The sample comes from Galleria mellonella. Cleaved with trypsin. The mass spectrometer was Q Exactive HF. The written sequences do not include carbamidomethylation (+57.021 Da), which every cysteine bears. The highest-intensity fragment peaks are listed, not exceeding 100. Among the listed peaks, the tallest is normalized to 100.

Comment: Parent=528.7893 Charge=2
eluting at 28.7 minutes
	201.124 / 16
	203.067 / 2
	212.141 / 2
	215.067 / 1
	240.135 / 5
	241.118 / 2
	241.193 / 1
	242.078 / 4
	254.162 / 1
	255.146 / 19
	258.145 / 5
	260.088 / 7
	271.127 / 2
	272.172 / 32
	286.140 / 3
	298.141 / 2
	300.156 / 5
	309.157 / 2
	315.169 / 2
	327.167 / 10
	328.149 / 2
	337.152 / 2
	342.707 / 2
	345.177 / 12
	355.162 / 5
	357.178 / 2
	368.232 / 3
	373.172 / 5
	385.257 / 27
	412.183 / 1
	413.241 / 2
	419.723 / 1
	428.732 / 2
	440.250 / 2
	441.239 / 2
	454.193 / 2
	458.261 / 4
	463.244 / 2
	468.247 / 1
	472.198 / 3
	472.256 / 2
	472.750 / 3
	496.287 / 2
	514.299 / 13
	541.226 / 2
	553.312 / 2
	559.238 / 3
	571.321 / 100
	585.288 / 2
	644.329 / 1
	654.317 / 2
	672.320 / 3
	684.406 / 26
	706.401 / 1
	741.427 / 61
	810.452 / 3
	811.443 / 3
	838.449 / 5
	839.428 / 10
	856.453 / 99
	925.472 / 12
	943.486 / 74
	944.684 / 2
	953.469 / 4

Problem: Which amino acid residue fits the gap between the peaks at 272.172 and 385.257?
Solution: Delta = 113.085; match: leucine or isoleucine (L/I) (residue mass 113.084).

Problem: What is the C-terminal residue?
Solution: R, that is, arginine.

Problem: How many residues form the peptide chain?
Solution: Residues: 10.

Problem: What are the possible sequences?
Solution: LSN(deam)GLGEIPR
Est. probability: 0.99

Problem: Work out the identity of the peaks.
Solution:
y(5)	571.32
y(8)	856.45
y(9)	943.49
y(7)	741.43
y(2)	272.17
y(3)	385.26
y(6)	684.41
y(2)-17	255.15
b(2)	201.12
y(4)	514.30
y(9)-18	925.47
a(4)	345.18
y(8)-17	839.43
internal SN(deam)G	260.09
y(8)-18	838.45
internal LGE	300.16
b(4)-18	355.16
b(4)	373.17
internal SN(deam)G-18	242.08
b(7)	672.32
internal N(deam)GL	286.14
y(3)-17	368.23
internal SN(deam)	203.07
y(4)-18	496.29
y(5)-18	553.31
y(6)^2+	342.71
b(7)-18	654.32
internal LGEI	413.24
y(8)^2+	428.73
b(3)-18	298.14
internal GLGE	357.18
y(9)-18^2+	463.24
a(7)	644.33
b(5)-18	468.25
y(8)-18^2+	419.72
y(2)-18	254.16

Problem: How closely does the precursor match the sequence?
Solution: The theoretical m/z is 528.7878, which gives an error of +2.8 ppm.

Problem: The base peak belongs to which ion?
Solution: For m/z 571.321, the assignment is y(5): the last 5 residues (GEIPR), charge 1+.

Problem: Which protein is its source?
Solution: Arylphorin-like (LOC113516215, A0ABM3N0F0), residues 282 to 291.

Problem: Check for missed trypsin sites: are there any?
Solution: None present.